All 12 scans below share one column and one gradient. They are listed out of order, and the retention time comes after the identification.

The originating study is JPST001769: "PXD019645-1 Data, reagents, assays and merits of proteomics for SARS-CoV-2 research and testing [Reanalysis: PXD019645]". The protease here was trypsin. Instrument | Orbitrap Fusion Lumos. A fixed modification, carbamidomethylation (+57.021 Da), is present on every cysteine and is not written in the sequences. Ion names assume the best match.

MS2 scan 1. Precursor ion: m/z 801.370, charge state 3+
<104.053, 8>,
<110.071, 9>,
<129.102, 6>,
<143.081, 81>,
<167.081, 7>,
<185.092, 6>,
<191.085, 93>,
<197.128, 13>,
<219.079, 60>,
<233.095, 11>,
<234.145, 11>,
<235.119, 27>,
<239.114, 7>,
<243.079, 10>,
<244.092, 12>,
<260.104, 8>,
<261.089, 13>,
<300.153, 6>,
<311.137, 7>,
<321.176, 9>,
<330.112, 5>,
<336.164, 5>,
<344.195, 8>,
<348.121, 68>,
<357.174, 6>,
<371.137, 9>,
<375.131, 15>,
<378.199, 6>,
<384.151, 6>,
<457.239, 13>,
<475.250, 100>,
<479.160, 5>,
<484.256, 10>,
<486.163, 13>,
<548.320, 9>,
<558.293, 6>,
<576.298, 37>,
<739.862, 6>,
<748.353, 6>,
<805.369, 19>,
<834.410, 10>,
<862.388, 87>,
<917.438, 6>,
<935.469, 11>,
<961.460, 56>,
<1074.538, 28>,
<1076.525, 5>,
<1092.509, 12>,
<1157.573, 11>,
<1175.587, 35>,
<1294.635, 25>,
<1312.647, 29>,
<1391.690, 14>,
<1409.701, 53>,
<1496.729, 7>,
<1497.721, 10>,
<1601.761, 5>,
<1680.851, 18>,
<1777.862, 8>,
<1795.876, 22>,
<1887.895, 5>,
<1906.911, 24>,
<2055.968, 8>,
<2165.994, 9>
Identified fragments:
234.145	y2 +SK
321.176	y3 +S
378.199	y4 +G
475.250	y5 +P
576.298	y6 +T
748.353	y8 +GD
805.369	y9 +G
862.388	y10 +G
961.460	y11 +V
1074.538	y12 +L
1175.587	y13 +T
1312.647	y14 +H
1409.701	y15 +P
1496.729	y16 +S
1680.851	y18 +LA
1795.876	y19 +D
1092.509	y22(2+) +EMQ
219.079	b2 +SM
348.121	b3 +E
479.160	b4 +M
129.102	y1-18
457.239	y5-18
558.293	y6-18
1157.573	y13-18
1294.635	y14-18
1391.690	y15-18
739.862	y16-18(2+)
1777.862	y19-18
1906.911	y20-17
2165.994	y22-18
330.112	b3-18
191.085	a2
167.081	internal SP-18
185.092	internal SP
233.095	internal ME-28
235.119	internal PH
239.114	internal HT
243.079	internal ME-18
244.092	internal QD
260.104	internal MQ
261.089	internal ME
300.153	internal DLA
336.164	internal PHT
357.174	internal QDL
375.131	internal MQD
548.320	internal PHTLV
104.053	imm. M
110.071	imm. H
1497.721	y16 13C
Best candidate: SMEMQDLASPHTLVGGGDTPGSSK
Est. probability: 99%
tR = 10.2 min

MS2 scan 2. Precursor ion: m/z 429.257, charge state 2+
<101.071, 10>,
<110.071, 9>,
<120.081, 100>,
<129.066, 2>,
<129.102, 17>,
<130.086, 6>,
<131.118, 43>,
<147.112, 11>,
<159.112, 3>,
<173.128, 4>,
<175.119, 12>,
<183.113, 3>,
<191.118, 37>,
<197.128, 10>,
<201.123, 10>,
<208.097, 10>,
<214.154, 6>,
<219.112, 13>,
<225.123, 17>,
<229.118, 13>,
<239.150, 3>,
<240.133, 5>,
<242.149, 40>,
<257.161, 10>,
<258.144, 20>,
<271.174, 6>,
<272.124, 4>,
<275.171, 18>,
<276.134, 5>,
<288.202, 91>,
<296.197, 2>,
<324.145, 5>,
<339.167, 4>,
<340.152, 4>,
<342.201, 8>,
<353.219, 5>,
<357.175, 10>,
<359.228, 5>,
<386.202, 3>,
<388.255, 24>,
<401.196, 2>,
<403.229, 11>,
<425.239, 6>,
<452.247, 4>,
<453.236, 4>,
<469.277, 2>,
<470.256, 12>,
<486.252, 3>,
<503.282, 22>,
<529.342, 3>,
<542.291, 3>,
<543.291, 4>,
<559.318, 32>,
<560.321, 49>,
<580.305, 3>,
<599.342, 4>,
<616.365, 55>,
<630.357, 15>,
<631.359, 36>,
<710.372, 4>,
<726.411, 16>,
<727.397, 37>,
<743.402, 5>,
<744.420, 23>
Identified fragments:
147.112	y1 +K
275.171	y2 +Q
388.255	y3 +L
503.282	y4 +D
616.365	y5 +L
744.420	y6 +Q
242.149	b2 +LQ
470.256	b4 +LD
129.102	y1-18
130.086	y1-17
257.161	y2-18
258.144	y2-17
486.252	y4-17
599.342	y5-17
726.411	y6-18
727.397	y6-17
225.123	b2-17
452.247	b4-18
453.236	b4-17
214.154	a2
342.201	internal LDL
357.175	internal QLD
101.071	imm. Q
Best candidate: LQLDLQK
Est. probability: 90%
Also possible: LQLDIQK [10%]
Leucine and isoleucine cannot be told apart here.
tR = 8.1 min

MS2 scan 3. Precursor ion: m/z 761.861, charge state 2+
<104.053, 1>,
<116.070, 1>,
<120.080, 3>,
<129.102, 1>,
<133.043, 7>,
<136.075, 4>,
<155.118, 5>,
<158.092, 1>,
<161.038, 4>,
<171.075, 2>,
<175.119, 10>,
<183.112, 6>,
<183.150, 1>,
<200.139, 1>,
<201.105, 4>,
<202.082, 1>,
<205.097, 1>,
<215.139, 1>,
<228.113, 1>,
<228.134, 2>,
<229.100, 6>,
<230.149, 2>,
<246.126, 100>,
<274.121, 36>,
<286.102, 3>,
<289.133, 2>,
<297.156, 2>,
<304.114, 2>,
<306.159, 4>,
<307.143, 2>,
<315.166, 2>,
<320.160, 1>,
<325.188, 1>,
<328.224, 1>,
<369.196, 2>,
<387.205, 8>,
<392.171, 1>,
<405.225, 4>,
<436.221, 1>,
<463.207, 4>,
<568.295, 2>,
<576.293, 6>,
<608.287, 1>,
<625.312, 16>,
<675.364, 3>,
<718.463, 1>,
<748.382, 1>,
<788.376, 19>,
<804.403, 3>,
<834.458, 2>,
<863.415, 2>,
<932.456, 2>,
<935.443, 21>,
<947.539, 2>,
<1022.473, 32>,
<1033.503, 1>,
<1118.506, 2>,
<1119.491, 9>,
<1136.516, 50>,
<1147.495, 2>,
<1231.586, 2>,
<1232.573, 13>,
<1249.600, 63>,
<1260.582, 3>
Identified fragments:
175.119	y1 +R
306.159	y2 +M
405.225	y3 +V
568.295	y4 +Y
625.312	y5 +G
788.376	y6 +Y
935.443	y7 +F
1022.473	y8 +S
1136.516	y9 +N
1249.600	y10 +L
274.121	b2 +CI
387.205	b3 +L
158.092	y1-17
289.133	y2-17
608.287	y5-17
1119.491	y9-17
1231.586	y10-18
1232.573	y10-17
369.196	b3-18
133.043	a1
246.126	a2
200.139	internal LN-28
202.082	internal NS
228.134	internal LN
297.156	internal LNS-18
315.166	internal LNS
320.160	internal GYV
104.053	imm. M
120.080	imm. F
136.075	imm. Y
Best candidate: CILNSFYGYVMR
Est. probability: 99%
tR = 14.1 min

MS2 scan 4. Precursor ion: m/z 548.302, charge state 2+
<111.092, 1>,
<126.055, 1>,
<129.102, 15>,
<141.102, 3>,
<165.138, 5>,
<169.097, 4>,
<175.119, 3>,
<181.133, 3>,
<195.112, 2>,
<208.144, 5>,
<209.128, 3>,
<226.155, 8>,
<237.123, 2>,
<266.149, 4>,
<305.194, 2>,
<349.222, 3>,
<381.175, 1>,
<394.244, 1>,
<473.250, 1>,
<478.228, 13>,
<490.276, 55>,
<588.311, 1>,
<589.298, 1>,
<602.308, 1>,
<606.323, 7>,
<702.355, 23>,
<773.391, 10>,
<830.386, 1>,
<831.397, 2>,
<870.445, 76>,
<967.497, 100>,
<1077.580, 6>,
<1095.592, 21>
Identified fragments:
175.119	y1 +R
490.276	y4 +PFA
702.355	y6 +PD
773.391	y7 +A
870.445	y8 +P
967.497	y9 +P
226.155	b2 +KP
394.244	b4 +PA
606.323	b6 +PD
473.250	y4-17
208.144	b2-18
209.128	b2-17
305.194	b3-18
588.311	b6-18
589.298	b6-17
1095.592	precursor
141.102	internal PA-28
169.097	internal PA
195.112	internal PP
266.149	internal PPA
381.175	internal PAPD
478.228	internal PPAPD
Best candidate: KPPAPDPFAR
Est. probability: 99%
tR = 6.1 min

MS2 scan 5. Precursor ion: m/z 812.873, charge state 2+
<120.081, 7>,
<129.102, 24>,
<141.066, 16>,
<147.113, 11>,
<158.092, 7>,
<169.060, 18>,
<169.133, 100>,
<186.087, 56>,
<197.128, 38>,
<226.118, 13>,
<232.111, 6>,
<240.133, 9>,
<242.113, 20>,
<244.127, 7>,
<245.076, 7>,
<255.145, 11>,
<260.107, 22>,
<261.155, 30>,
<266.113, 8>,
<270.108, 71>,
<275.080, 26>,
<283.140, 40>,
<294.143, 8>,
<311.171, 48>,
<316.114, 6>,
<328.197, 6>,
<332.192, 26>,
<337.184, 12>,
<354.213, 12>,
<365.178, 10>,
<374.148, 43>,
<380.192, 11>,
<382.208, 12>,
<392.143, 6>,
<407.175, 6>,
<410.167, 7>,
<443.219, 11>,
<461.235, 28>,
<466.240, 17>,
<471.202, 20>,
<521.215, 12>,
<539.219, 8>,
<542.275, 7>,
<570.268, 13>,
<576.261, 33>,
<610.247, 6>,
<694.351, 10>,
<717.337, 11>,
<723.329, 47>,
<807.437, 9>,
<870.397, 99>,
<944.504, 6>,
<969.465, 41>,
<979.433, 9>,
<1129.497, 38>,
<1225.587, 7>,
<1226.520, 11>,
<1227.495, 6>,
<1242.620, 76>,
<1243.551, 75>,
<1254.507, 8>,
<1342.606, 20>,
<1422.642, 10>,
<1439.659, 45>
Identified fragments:
147.113	y1 +K
261.155	y2 +N
332.192	y3 +A
461.235	y4 +E
576.261	y5 +D
723.329	y6 +F
870.397	y7 +F
969.465	y8 +V
1129.497	y9 +C
1342.606	y11 +VN
1439.659	y12 +P
186.087	b2 +AN
283.140	b3 +P
382.208	b4 +V
129.102	y1-18
244.127	y2-17
443.219	y4-18
1226.520	y10-17
1422.642	y12-17
169.060	b2-17
266.113	b3-17
365.178	b4-17
158.092	a2
255.145	a3
354.213	a4
169.133	internal PV-28
197.128	internal PV
232.111	internal CV-28
245.076	internal DE
260.107	internal CV
275.080	internal NC
311.171	internal NPV
316.114	internal DEA
374.148	internal VNC
392.143	internal FDE
407.175	internal CVF
410.167	internal FFD
471.202	internal PVNC
521.215	internal NCVF
570.268	internal PVNCV
717.337	internal PVNCVF
120.081	imm. F
Best candidate: ANPVNCVFFDEANK
Est. probability: 99%
tR = 10.9 min

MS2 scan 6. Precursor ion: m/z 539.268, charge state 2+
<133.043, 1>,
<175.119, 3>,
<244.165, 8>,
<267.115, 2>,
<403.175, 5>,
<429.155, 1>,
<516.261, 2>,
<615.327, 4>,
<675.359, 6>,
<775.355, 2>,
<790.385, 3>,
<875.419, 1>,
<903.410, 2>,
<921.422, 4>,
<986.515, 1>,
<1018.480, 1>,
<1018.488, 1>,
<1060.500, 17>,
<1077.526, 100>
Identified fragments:
175.119	y1 +R
675.359	y5
790.385	y6 +D
921.422	y7 +M
403.175	b3 +RMD
516.261	b4 +L
615.327	b5 +V
775.355	b6 +C
903.410	b7 +Q
875.419	a7
1077.526	precursor
133.043	imm. C(cam)
Best candidate: RMDLVCQR
Est. probability: 99%
tR = 4.8 min

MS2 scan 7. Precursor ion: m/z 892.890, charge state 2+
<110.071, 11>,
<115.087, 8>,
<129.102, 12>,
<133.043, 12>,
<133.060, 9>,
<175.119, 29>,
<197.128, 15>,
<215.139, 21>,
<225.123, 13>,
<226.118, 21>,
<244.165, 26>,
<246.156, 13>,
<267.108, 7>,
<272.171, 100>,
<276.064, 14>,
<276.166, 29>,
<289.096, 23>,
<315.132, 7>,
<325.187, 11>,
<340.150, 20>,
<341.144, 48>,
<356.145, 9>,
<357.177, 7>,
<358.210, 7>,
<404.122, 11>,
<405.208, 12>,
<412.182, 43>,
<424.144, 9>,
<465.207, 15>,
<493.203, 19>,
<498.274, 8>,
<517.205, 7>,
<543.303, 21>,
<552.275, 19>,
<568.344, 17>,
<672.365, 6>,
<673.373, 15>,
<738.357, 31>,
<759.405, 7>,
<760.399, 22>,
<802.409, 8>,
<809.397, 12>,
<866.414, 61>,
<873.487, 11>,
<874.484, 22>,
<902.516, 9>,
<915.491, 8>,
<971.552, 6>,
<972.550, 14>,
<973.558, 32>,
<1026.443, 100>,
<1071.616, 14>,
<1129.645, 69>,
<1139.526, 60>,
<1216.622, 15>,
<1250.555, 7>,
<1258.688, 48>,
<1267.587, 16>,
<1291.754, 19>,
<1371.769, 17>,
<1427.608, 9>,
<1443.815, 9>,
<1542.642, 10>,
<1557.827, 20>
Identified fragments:
175.119	y1 +R
276.166	y2 +T
405.208	y3 +E
552.275	y4 +F
738.357	y5 +W
809.397	y6 +A
866.414	y7 +G
1026.443	y8 +C
1139.526	y9 +L
1267.587	y10 +Q
1427.608	y11 +C
1542.642	y12 +D
1250.555	y10-17
225.123	b2-18
340.150	b3-18
215.139	a2
289.096	internal CGA
404.122	internal DCQ
517.205	internal LDCQ
133.043	imm. C(cam)
Best candidate: ELDCQLCGAWFETR
Est. probability: 99%
tR = 13.0 min

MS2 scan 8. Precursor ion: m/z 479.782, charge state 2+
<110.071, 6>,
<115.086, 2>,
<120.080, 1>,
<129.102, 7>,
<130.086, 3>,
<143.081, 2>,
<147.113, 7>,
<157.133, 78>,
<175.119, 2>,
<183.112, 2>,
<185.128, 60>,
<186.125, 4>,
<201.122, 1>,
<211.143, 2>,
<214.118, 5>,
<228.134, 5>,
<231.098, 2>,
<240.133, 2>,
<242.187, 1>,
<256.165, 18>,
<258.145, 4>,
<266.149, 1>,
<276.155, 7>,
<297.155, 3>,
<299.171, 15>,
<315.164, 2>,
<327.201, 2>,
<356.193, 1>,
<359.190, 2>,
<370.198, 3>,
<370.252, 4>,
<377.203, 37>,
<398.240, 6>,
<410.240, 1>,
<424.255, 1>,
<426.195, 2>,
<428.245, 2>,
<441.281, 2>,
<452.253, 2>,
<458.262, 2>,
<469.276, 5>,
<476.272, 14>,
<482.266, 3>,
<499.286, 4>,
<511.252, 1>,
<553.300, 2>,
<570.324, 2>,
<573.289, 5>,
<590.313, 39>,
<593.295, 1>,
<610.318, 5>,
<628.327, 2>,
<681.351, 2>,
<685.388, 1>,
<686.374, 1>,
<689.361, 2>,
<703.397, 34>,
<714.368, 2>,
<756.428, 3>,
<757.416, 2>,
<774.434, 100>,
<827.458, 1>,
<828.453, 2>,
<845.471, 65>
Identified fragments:
147.113	y1 +K
276.155	y2 +E
377.203	y3 +T
476.272	y4 +V
590.313	y5 +N
703.397	y6 +L
774.434	y7 +A
845.471	y8 +A
185.128	b2 +LA
256.165	b3 +A
129.102	y1-18
130.086	y1-17
258.145	y2-18
359.190	y3-18
458.262	y4-18
573.289	y5-17
685.388	y6-18
686.374	y6-17
756.428	y7-18
827.458	y8-18
157.133	a2
115.086	internal AA-28
143.081	internal AA
183.112	internal VT-18
186.125	internal NV-28
201.122	internal VT
214.118	internal NV
228.134	internal LN
231.098	internal TE
297.155	internal NVT-18
299.171	internal ALN
315.164	internal NVT
327.201	internal LNV
398.240	internal ALNV
Best candidate: LAALNVTEK
Est. probability: 99%
tR = 7.2 min

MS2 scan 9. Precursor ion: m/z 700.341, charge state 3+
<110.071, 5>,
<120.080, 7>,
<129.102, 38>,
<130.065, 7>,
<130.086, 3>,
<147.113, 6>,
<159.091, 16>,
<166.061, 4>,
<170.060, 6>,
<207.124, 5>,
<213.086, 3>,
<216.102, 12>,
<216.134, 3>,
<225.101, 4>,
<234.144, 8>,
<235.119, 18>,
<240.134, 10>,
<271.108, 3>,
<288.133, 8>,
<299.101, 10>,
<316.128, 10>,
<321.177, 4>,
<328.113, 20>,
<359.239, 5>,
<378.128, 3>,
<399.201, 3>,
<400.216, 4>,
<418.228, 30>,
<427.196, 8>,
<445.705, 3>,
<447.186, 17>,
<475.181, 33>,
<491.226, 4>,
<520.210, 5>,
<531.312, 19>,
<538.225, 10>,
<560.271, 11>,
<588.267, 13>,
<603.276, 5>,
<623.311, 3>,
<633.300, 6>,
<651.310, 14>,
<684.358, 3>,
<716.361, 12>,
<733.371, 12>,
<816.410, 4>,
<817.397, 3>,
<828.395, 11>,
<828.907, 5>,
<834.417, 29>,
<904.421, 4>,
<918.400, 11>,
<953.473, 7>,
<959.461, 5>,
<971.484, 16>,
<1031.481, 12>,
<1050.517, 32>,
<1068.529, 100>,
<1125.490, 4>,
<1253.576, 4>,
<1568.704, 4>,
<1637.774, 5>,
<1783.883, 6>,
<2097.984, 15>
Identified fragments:
147.113	y1 +K
234.144	y2 +S
321.177	y3 +S
418.228	y4 +P
531.312	y5 +L
733.371	y7 +SD
834.417	y8 +T
971.484	y9 +H
1068.529	y10 +P
828.395	y15(2+)
1783.883	y16 +K
316.128	b2 +WE
918.400	b7
1031.481	b8 +I
633.300	b10(2+) +PH
1568.704	b13 +TSD
129.102	y1-18
130.086	y1-17
216.134	y2-18
400.216	y4-18
816.410	y8-18
817.397	y8-17
953.473	y9-18
1050.517	y10-18
1637.774	y15-18
427.196	b3-17
288.133	a2
207.124	internal PH-28
213.086	internal PD
235.119	internal PH
328.113	internal PDD
378.128	internal DDF
475.181	internal PDDF
538.225	internal PHTSD
588.267	internal PDDFI
651.310	internal PHTSDL
110.071	imm. H
120.080	imm. F
159.091	imm. W
Best candidate: WEKPDDFIPHTSDLPSSK
Est. probability: 99%
tR = 9.9 min

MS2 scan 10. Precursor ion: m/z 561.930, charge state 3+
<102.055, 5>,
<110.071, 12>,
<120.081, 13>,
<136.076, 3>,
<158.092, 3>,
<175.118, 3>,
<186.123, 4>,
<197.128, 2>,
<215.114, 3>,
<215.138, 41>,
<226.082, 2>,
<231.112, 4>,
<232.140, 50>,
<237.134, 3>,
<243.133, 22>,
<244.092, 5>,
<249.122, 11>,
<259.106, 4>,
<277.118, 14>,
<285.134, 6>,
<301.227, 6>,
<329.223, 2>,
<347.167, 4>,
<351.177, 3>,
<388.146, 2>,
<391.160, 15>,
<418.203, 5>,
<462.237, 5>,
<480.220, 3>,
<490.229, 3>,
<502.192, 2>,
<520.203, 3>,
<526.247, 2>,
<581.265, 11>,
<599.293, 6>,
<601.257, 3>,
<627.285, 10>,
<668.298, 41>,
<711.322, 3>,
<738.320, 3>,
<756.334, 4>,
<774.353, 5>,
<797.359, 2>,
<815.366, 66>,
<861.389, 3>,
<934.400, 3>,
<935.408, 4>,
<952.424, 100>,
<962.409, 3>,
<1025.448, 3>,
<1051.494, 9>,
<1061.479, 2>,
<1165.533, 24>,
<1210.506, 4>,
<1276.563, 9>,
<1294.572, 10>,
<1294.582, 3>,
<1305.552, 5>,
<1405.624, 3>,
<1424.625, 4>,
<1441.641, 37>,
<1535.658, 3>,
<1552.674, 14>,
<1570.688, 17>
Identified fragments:
175.118	y1 +R
232.140	y2 +G
347.167	y3 +D
418.203	y4 +A
581.265	y5 +Y
668.298	y6 +S
815.366	y7 +F
952.424	y8 +H
1051.494	y9 +V
526.247	y9(2+)
1165.533	y10 +N
1294.582	y11 +E
1441.641	y12 +F
1570.688	y13 +E
243.133	b2 +IE
158.092	y1-17
215.114	y2-17
797.359	y7-18
1276.563	y11-18
1424.625	y12-17
1552.674	y13-18
215.138	a2
226.082	internal EN-18
237.134	internal VH
244.092	internal EN
249.122	internal EF-28
259.106	internal EF-18
277.118	internal EF
285.134	internal HF
351.177	internal NVH
391.160	internal FEN
480.220	internal ENVH
490.229	internal FENV
520.203	internal EFEN
102.055	imm. E
110.071	imm. H
120.081	imm. F
136.076	imm. Y
Best candidate: IEFENVHFSYADGR
Est. probability: 99%
tR = 10.3 min

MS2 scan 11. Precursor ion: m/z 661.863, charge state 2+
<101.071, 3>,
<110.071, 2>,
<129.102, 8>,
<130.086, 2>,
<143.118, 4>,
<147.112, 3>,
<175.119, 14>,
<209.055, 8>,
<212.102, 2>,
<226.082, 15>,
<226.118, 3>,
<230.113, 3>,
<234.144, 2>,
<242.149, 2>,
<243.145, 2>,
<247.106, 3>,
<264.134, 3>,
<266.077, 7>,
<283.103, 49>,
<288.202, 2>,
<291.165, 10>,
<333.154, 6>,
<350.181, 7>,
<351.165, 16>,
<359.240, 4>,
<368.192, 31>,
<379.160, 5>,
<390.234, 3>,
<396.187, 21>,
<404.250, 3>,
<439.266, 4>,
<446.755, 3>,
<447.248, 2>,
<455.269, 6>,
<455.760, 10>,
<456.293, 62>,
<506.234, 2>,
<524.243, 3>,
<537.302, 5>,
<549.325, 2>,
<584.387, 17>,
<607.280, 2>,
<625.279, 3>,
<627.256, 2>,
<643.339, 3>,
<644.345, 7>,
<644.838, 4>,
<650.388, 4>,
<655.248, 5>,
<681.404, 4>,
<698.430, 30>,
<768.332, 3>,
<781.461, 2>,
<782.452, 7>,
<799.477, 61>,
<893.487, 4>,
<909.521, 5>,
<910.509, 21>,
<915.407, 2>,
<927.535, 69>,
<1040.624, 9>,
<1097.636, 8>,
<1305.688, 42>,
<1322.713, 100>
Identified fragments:
175.119	y1 +R
288.202	y2 +L
359.240	y3 +A
456.293	y4 +P
584.387	y5 +K
698.430	y6 +N
799.477	y7 +T
927.535	y8 +Q
1040.624	y9 +I
1097.636	y10 +G
549.325	y10(2+)
226.082	b2 +(pyro)-QN
283.103	b3 +G
396.187	b4 +I
524.243	b5 +Q
439.266	y4-17
681.404	y6-17
781.461	y7-18
782.452	y7-17
909.521	y8-18
910.509	y8-17
455.269	y8-18(2+)
455.760	y8-17(2+)
209.055	b2-17
266.077	b3-17
379.160	b4-17
506.234	b5-18
607.280	b6-18
368.192	a4
1322.713	precursor
212.102	internal QT-18
230.113	internal QT
242.149	internal IQ
243.145	internal NK
101.071	imm. Q
Best candidate: (pyro)-QNGIQTNKPALR
Est. probability: 99%
Looks chimeric with: QYENHIFVGSK, 2+, precursor 661.33. Ions: y1 147.112, y2 234.144, y3 291.165, y4 390.234, y5 537.302, y6 650.388
tR = 5.9 min

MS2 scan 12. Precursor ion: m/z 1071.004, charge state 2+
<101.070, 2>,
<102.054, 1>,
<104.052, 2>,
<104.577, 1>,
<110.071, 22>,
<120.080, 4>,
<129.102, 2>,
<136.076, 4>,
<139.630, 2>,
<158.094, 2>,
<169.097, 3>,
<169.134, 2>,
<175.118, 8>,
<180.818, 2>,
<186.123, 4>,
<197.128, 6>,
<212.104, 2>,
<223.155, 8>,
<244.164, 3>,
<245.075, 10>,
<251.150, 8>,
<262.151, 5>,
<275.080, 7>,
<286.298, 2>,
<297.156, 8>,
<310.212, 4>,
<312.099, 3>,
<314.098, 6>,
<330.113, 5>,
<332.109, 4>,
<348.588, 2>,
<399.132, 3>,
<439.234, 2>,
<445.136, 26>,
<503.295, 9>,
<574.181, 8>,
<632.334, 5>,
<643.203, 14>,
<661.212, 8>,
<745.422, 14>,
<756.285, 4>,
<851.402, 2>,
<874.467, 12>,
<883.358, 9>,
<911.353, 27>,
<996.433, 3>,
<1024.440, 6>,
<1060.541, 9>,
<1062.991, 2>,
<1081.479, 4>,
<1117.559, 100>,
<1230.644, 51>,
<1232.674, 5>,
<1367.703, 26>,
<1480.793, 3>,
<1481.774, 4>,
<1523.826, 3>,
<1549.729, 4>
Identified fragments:
175.118	y1 +R
262.151	y2 +S
503.295	y4 +QI
632.334	y5 +E
745.422	y6 +L
874.467	y7 +E
1060.541	y8 +W
1117.559	y9 +G
1230.644	y10 +L
1367.703	y11 +H
1480.793	y12 +L
330.113	b3 +(pyro)-QSM
445.136	b4 +D
574.181	b5 +E
661.212	b6 +S
911.353	b8 +LH
1024.440	b9 +L
1081.479	b10 +G
158.094	y1-17
312.099	b3-18
643.203	b6-18
756.285	b7-18
883.358	a8
223.155	internal LH-28
245.075	internal DE
251.150	internal LH
314.098	internal DES-18
332.109	internal DES
101.070	imm. Q
102.054	imm. E
104.052	imm. M
110.071	imm. H
Best candidate: (pyro)-QSMDESLHLGWELEQISR
Est. probability: 99%
tR = 15.8 min